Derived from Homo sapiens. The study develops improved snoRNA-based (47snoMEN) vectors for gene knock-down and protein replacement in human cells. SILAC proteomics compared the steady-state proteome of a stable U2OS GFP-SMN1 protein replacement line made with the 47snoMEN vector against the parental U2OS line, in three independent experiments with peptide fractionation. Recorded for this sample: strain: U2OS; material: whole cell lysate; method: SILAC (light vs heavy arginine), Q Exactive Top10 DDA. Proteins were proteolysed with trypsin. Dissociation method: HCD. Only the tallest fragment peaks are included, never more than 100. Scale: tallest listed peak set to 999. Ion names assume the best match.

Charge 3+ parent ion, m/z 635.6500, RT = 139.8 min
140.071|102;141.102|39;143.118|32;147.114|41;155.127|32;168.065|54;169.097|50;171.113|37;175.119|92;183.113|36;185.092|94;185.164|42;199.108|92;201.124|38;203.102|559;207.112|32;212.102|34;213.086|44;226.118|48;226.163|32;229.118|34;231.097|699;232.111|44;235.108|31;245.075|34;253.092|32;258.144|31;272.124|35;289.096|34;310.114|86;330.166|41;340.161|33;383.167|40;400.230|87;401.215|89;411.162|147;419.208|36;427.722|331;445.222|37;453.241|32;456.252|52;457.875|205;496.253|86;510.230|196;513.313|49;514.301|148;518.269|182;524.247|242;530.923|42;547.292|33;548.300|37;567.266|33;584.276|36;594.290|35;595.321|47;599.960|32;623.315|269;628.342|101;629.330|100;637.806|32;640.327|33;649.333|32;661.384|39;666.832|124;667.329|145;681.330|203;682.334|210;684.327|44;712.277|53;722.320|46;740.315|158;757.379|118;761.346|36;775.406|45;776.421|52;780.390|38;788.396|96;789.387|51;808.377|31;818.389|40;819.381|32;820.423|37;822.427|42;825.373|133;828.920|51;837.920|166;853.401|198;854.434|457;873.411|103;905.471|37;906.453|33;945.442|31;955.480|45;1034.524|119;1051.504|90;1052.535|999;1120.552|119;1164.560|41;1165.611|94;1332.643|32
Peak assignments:
y1	175.119
y3	400.230
y4	513.313
y5	628.342
y6	757.379
y7	854.434
y7++	427.722
y8	955.480
y9	1052.535
y10	1165.611
y14++	788.396
y15++	837.920
b2	231.097
b3	330.166
b7	740.315
b8	853.401
b10	1051.504
y7-NH3++	419.208
y9-H2O	1034.524
y15-H2O++	828.920
b2-H2O	213.086
b7-H2O	722.320
a2	203.102
PT-CO internal	171.113
VT-H2O internal	183.113
PT internal	199.108
VT internal	201.124
PQ internal	226.118
EV internal	229.118
Q(deam)D internal	245.075
DH internal	253.092
VTG internal	258.144
GDH internal	310.114
TGDH internal	411.162
Match: TEVTGDHIPTPQ(deam)DLPQR
How sure: medium
Other contenders: TEVTGDHIPTPQDLPQ(deam)R (very low)
Protein: cAMP-regulated phosphoprotein 19 (ARPP19, P56211)